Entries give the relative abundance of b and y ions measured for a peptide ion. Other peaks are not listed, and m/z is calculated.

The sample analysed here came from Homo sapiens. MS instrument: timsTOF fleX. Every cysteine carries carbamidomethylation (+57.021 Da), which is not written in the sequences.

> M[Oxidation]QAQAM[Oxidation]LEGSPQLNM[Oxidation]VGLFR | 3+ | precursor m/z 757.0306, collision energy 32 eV
322.187	66	y_2
347.138	120	b_3
435.271	289	y_3
475.197	120	b_4
492.293	385	y_4
546.234	193	b_5
591.361	277	y_5
595.821	999	y_10(2+)
639.337	692	y_11(2+)
693.269	451	b_6
732.369	427	y_13(2+)
738.397	523	y_6
806.354	439	b_7
852.440	126	y_7
862.429	337	y_15(2+)
935.396	307	b_8
965.524	373	y_8
992.418	385	b_9
997.495	180	y_18(2+)
1079.450	259	b_10
1093.582	180	y_9
1190.635	259	y_10
1277.667	156	y_11
1304.561	331	b_12
1417.645	66	b_13
1463.731	66	y_13

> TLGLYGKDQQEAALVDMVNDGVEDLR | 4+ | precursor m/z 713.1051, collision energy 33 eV
272.160	175	b_3
288.203	161	y_2
403.230	91	y_3
459.220	580	y_8(2+)
532.273	405	y_4
548.308	224	b_5
574.274	545	y_10(2+)
617.309	398	b_11(2+)
631.341	321	y_5
652.828	363	b_12(2+)
688.346	999	b_13(2+)
688.362	894	y_6
733.424	594	b_7
744.888	496	b_14(2+)
794.422	356	b_15(2+)
803.389	356	y_7
851.936	517	b_16(2+)
917.432	475	y_8
917.456	356	b_17(2+)
976.510	175	b_9
1016.501	398	y_9

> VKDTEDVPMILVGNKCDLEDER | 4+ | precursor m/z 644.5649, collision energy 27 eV
618.270	999	y_10(2+)
661.315	183	y_5
667.804	467	y_11(2+)
688.315	358	b_6
724.346	513	y_12(2+)
776.342	504	y_6
787.383	211	b_7
846.408	504	y_14(2+)
894.935	312	y_15(2+)
936.373	403	y_7
1015.477	238	b_9
1128.561	82	b_10
1241.645	82	b_11

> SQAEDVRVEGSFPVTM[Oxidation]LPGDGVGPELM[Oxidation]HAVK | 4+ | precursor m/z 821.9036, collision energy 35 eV
454.277	333	y_4
499.260	999	y_9(2+)
579.773	866	b_11(2+)
601.313	666	y_5
634.819	888	y_12(2+)
711.856	633	y_14(2+)
751.368	877	b_14(2+)
801.892	888	b_15(2+)
892.440	877	y_17(2+)
940.492	588	y_8
990.500	477	y_19(2+)
1014.485	932	b_9
1158.539	511	b_11
1305.607	133	b_12
1325.652	278	y_13

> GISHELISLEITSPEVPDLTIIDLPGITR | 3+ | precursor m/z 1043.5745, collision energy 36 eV
543.325	729	y_5
596.832	243	b_11(2+)
647.356	414	b_12(2+)
656.409	297	y_6
712.411	756	y_13(2+)
771.436	342	y_7
853.454	477	b_16(2+)
874.993	999	y_16(2+)
884.520	405	y_8
997.604	279	y_9
1016.036	405	b_19(2+)
1066.560	459	b_20(2+)
1098.652	243	y_10
1179.644	423	b_22(2+)
1237.157	387	b_23(2+)
1293.705	720	b_12
1423.816	441	y_13

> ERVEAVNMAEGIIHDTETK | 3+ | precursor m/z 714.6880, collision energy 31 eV
399.709	999	b_7(2+)
507.267	917	y_9(2+)
514.262	137	b_4
593.278	698	y_5
593.780	452	b_11(2+)
684.367	876	b_6
730.337	287	y_6
775.393	753	b_14(2+)
798.410	657	b_7
832.907	780	b_15(2+)
843.421	602	y_7
956.505	903	y_8
1000.488	931	b_9
1013.526	397	y_9
1129.531	123	b_10
1142.569	178	y_10
1213.606	821	y_11

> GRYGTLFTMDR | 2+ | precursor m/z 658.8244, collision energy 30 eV
669.302	999	y_5
940.456	162	y_8
1027.503	691	b_9
1103.519	132	y_9
1142.530	573	b_10

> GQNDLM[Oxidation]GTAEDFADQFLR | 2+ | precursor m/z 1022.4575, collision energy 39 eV
435.271	999	y_3
528.241	711	b_5
675.277	610	b_6
678.357	203	y_5
749.394	525	y_6
833.346	677	b_8
896.462	965	y_7
904.383	694	b_9
1011.489	694	y_8
1148.452	356	b_11
1211.569	356	y_10
1312.617	863	y_11
1369.638	626	y_12
1516.674	711	y_13